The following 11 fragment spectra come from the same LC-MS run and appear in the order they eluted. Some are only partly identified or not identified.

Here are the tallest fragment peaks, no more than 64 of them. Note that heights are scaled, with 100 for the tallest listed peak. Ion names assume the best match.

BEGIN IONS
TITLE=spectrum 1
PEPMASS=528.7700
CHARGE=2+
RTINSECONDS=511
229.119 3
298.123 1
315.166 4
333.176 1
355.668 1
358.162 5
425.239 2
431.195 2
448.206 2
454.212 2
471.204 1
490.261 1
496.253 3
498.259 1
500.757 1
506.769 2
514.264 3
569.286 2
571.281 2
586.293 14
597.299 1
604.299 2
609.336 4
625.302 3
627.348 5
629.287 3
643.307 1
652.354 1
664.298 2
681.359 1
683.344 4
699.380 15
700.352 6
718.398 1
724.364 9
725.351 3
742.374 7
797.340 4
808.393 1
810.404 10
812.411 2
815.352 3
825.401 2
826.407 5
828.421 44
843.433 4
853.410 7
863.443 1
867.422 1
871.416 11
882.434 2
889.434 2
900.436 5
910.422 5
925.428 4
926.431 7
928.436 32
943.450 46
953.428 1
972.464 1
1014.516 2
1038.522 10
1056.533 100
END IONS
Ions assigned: no assignments
Shortlist: none found

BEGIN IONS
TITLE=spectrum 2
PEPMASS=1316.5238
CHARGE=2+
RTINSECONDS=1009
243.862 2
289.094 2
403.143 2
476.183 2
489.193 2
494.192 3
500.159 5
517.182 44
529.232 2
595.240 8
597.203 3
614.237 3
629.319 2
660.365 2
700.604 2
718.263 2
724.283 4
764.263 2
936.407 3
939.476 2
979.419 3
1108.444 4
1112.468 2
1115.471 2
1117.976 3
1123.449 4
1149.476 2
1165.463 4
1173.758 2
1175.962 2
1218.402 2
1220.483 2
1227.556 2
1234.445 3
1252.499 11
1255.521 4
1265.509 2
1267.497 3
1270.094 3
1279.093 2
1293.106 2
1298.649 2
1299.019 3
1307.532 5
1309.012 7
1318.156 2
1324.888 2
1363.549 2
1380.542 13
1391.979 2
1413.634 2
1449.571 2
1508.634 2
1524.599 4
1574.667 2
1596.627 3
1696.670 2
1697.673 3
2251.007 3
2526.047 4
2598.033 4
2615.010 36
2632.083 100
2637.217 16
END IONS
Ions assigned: 494.192 y4; 595.240 y5 +T; 724.283 y6 +E; 979.419 y9 +PAS; 1123.449 y11 +SG; 1380.542 y13 +PC[+57.0215]; 1524.599 y15 +GS; 1696.670 y17 +N[+0.9840]G; 289.094 b2 +QC[+57.0215]; 403.143 b3 +N; 517.182 b4 +N; 614.237 b5 +P; 936.407 b8 +PPQ; 1108.444 b10 +N[+0.9840]G; 1165.463 b11 +G; 1252.499 b12 +S; 1596.627 b15 +PC[+57.0215]S; 476.183 y4-H2O; 1449.571 y14-H2O; 500.159 b4-NH3; 597.203 b5-NH3; 1307.532 prec-H2O 2+; 1697.673 y17 isotope
Shortlist:
- QC[+57.0215]NNPPPQN[+0.9840]GGSPC[+57.0215]SGPASETLDC[+57.0215]S, 0.95
Mods: carbamidomethylation on C2, deamidation on N9, carbamidomethylation on C14 and carbamidomethylation on C24 | Intensity explained: 35% | Source protein: Complement component C8 beta chain (C8B, P07358) | Residues whose order the peaks leave open: Q1-C2, P6-Q8, N9-G10, P13-C14, P17-S19, L22-S25

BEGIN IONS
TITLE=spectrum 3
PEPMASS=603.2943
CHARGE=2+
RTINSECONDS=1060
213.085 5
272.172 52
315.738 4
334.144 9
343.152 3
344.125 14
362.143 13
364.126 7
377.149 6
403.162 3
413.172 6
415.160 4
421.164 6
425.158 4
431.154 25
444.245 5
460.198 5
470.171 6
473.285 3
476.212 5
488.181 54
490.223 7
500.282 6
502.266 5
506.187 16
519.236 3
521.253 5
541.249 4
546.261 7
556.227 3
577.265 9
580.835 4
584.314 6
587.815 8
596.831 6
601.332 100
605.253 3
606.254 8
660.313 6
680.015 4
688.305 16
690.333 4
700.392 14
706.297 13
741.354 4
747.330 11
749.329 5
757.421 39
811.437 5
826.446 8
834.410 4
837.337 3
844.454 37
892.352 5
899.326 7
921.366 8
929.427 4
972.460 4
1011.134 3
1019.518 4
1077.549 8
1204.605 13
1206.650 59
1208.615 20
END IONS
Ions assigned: 272.172 y2 +PR; 500.282 y4 +LD; 601.332 y5 +T; 700.392 y6 +V; 757.421 y7 +G; 844.454 y8 +S; 506.187 b5; 605.253 b6 +V; 706.297 b7 +T; 584.314 y5-NH3; 826.446 y8-H2O; 344.125 b3-H2O; 431.154 b4-H2O; 488.181 b5-H2O; 688.305 b7-H2O; 334.144 a3; 577.265 a6; 213.085 int DP
Shortlist:
- ES[-18.0106]YSGVTLDPR, 0.55
- E[-18.0106]SYSGVTLDPR, 0.35
Source protein: Complement C5 (C5, P01031)

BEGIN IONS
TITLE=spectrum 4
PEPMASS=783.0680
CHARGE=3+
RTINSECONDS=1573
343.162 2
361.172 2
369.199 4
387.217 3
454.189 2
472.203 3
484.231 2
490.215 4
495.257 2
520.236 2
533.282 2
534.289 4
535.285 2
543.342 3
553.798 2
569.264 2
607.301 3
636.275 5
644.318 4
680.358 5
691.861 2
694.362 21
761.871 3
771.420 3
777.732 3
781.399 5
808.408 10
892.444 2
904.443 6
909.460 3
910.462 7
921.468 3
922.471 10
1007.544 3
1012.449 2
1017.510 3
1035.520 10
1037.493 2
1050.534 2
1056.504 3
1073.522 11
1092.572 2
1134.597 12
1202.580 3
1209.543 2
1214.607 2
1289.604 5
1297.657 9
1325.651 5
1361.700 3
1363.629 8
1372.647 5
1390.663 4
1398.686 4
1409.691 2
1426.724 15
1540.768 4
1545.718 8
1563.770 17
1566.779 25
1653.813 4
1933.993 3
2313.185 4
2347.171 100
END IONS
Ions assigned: 369.199 y2 +H[+57.0215]R; 484.231 y3 +D; 694.362 y5 +PL; 808.408 y6 +N; 1050.534 y8 +EL; 607.301 y9 2+ +Y; 1035.520 b9; 1134.597 b10 +V; 1297.657 b11 +Y; 1426.724 b12 +E; 1653.813 b14 +LN; 904.443 b8-H2O; 1017.510 b9-H2O; 1409.691 b12-NH3; 761.871 b13-NH3 2+; 2347.171 prec
Shortlist:
- EGAIHREELVYELNPLDH[+57.0215]R, 0.40

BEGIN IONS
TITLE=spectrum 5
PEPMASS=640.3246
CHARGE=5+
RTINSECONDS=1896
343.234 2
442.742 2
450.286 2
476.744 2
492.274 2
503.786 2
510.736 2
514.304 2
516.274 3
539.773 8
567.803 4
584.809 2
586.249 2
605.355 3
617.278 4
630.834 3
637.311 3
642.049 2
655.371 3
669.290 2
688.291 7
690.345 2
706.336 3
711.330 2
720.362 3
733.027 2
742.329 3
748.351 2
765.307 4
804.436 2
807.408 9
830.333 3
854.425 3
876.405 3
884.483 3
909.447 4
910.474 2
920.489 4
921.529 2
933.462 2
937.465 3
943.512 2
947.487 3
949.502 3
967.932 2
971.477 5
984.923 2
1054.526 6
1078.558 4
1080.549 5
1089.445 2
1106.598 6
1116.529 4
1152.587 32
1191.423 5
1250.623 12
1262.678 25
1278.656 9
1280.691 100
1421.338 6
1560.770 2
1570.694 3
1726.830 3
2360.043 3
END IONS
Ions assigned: 492.274 y4; 605.355 y5 +L; 807.408 y7 +SD; 920.489 y8 +L; 1078.558 y10 +SA; 1262.678 y12 +AL; 884.483 b9; 442.742 b9 2+; 1560.770 b15-NH3
Shortlist:
- KVADALTNAVAH[+57.0215]VDDM[+15.9949]PNALSALSDLHAHK, 0.20
- KVADALTNAVAHVD[+57.0215]DM[+15.9949]PNALSALSDLHAHK, 0.05
- KVADALTNAVAHVDD[+57.0215]M[+15.9949]PNALSALSDLHAHK, 0.05

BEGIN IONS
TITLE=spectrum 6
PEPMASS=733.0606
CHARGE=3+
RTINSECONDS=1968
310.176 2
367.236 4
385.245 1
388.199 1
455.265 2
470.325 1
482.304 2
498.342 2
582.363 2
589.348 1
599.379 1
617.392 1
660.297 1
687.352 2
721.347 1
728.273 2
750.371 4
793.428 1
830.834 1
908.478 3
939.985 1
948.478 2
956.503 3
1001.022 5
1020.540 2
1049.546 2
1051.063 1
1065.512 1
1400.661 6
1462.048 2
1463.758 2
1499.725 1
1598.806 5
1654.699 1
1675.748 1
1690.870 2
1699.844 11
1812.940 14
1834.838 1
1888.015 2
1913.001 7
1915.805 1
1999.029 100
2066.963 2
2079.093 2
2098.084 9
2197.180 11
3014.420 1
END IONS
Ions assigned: 310.176 y2 +YK; 721.347 y6; 1400.661 y11; 1499.725 y12 +V; 750.371 y12 2+; 1598.806 y13 +V; 1699.844 y14 +T; 1812.940 y15 +L; 956.503 y16 2+ +V; 1999.029 y17 +S; 2098.084 y18 +V; 1049.546 y18 2+; 385.245 b4; 599.379 b6 +LT; 1888.015 b17; 367.236 b4-H2O; 2197.180 prec
Shortlist:
- VVSVLTVVHQDWLN[-17.0265]GKEYK, 0.55
- VVSVLTVVHQ[-17.0265]DWLNGKEYK, 0.15

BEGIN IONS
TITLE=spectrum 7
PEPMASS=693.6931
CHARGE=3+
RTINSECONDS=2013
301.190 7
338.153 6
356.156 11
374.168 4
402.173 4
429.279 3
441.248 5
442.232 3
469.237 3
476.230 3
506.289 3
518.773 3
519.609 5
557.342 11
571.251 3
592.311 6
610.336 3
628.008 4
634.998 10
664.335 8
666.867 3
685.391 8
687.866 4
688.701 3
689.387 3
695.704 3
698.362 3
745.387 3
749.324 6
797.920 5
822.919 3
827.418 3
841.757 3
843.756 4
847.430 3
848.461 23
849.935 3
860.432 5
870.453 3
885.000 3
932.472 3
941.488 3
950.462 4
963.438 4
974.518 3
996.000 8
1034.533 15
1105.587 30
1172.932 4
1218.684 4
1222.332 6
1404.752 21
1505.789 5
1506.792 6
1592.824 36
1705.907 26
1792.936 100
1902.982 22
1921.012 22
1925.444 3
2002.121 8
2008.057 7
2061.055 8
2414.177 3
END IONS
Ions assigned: no assignments
Shortlist: unidentified

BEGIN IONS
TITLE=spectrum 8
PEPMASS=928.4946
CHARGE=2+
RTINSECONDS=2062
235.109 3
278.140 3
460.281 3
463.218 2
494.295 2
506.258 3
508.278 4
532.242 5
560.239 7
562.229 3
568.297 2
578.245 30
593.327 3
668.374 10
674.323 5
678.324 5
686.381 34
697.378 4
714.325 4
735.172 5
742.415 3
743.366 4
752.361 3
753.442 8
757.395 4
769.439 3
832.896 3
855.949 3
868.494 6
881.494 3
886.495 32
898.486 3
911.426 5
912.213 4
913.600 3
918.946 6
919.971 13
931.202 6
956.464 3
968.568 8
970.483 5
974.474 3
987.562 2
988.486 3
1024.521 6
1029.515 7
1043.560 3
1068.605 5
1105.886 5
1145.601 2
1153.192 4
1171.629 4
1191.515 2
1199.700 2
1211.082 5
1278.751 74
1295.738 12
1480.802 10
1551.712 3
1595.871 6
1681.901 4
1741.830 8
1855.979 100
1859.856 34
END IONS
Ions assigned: 686.381 y6; 886.495 y8 +TV; 1068.605 y10 +T[-18.0106]V; 1278.751 y12 +PI; 697.378 y13 2+ +D; 1480.802 y14 +S; 463.218 b4; 578.245 b5 +D; 970.483 b9; 668.374 y6-H2O; 868.494 y8-H2O; 560.239 b5-H2O; 919.971 prec-NH3 2+; 1855.979 prec; 494.295 int PIT[-18.0106]VT
Shortlist:
- LFDSDPIT[-18.0106]VTVPVEVSR, 0.30
- LFDSDPITVT[-18.0106]VPVEVSR, 0.05

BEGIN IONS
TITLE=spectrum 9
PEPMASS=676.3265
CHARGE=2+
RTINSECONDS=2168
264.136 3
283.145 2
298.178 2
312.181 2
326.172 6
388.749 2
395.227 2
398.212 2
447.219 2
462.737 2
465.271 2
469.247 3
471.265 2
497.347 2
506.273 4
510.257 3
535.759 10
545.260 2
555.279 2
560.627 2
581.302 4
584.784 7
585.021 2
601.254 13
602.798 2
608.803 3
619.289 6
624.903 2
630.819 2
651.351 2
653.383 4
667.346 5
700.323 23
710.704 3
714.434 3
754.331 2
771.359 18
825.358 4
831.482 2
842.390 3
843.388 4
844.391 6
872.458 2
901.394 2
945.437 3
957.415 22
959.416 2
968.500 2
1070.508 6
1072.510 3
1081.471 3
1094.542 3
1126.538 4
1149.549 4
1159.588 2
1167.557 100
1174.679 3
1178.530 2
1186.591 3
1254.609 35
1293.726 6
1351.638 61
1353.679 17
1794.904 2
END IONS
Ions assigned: 312.181 y2 +HR; 601.254 y4 +EC[+57.0215]; 700.323 y5 +V; 771.359 y6 +A; 842.390 y7 +A; 957.415 y8 +D; 1070.508 y9 +L; 535.759 y9 2+; 1167.557 y10 +P; 1254.609 y11 +S; 395.227 b4; 510.257 b5 +D; 581.302 b6 +A; 754.331 y6-NH3; 825.358 y7-NH3; 1149.549 y10-H2O; 619.289 y11-NH3 2+; 264.136 b3-H2O; 1351.638 prec; 298.178 int SPL; 326.172 int PLD
Shortlist:
- PSPLDAAVEC[+57.0215]HR, 0.99
Mods: carbamidomethylation on C10 | Intensity explained: 71% | Source protein: Hemopexin (HPX, P02790) | Residues whose order the peaks leave open: E9-C10, H11-R12

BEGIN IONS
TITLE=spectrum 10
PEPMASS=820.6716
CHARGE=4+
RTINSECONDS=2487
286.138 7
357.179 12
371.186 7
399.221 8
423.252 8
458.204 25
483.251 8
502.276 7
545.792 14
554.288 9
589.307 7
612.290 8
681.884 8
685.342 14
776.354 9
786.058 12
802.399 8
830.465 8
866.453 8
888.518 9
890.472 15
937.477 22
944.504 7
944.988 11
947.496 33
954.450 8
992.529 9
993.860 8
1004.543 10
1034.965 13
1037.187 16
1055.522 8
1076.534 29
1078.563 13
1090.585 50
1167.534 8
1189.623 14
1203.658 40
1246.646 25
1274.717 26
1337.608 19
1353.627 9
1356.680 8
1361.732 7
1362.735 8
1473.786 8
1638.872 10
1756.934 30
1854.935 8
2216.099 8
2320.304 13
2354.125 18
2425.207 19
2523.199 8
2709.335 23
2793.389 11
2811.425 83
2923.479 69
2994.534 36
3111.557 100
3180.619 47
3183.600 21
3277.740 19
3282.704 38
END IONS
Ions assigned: no assignments
Shortlist: unassigned

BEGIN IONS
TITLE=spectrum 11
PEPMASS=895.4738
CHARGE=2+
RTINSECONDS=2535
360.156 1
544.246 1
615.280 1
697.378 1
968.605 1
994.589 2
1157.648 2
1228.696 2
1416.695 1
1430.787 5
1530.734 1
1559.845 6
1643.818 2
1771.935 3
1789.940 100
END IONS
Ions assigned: no assignments
Shortlist: no reliable match

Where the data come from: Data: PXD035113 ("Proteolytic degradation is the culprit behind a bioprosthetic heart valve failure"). Sample: Homo sapiens. For digestion, trypsin was used. MS/MS acquired on maXis.